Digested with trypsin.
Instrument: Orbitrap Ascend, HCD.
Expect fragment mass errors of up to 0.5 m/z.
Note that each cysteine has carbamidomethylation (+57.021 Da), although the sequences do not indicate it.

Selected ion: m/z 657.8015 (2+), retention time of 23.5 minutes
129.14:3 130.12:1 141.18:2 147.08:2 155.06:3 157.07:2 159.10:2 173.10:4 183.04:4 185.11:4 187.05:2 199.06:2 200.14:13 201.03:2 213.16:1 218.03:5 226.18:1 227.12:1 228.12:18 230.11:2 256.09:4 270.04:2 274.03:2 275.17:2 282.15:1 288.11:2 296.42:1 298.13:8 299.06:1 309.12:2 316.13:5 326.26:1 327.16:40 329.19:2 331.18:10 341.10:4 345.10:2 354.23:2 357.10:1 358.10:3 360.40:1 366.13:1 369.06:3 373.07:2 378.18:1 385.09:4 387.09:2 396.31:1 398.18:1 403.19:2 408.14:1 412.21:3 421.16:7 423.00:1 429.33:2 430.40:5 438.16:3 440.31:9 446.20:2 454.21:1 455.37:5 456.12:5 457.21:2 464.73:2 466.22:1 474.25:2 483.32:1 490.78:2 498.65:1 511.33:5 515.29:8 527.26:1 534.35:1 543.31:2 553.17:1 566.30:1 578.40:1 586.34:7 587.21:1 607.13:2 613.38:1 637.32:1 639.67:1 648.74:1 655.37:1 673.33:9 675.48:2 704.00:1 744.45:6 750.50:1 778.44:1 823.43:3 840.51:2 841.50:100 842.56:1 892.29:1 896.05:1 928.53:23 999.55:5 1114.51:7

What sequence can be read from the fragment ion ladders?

The neutral mass is 1313.588 Da for the 2+ precursor at m/z 657.8015.

Reading from the C-terminal end, the y series starts at water plus a proton (19.018):
y? 185.11: +166.09 = an unread stretch
y? 345.10: +159.99 = C(+57.02)
y? 515.29: +170.19 = a gap that could be A + V, or G + L/I
y? 586.34: +71.05 = A
y? 673.33: +86.99 = S
y? 744.45: +71.12 = A
y? 841.50: +97.05 = P
y? 928.53: +87.03 = S
y? 999.55: +71.02 = A
y? 1114.51: +114.96 = D
Beyond the last y ion, up to the whole peptide (MH+): 200.09 = a gap that could be A + E, or L/I + S, or T + V

For the b series, read from the N-terminus and start from a proton (1.007):
b? 316.13: +315.12 = a gap that could be E + W
b? 387.09: +70.96 = A

Putting the steps together: <gap 200.09>DASPASA<gap 170.19>C<gap 166.09>. This is not a full sequence.

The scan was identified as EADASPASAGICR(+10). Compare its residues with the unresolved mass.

- EA: calculated 200.080, observed 200.09
- GI: calculated 170.106, observed 170.19
- R(+10): calculated 166.109, observed 166.09
Calculated mass 1313.591 Da; observed 1313.588 Da.

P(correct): 99%
Peak assignments:
- y1, 185.11
- y2, 345.10
- y4, 515.29
- y5, 586.34
- y6, 673.33
- y7, 744.45
- y8, 841.50
- y9, 928.53
- y9^2, 464.73
- y10, 999.55
- y11, 1114.51
- b3, 316.13
- b4, 387.09
- y2-H2O, 327.16
- y3-H2O, 440.31
- y8-H2O, 823.43
- b2-H2O, 183.04
- b3-H2O, 298.13
- b5-H2O, 456.12
- a2, 173.10
- b5-H2O+i, 457.21
- y5+i, 587.21
- y8+i, 842.56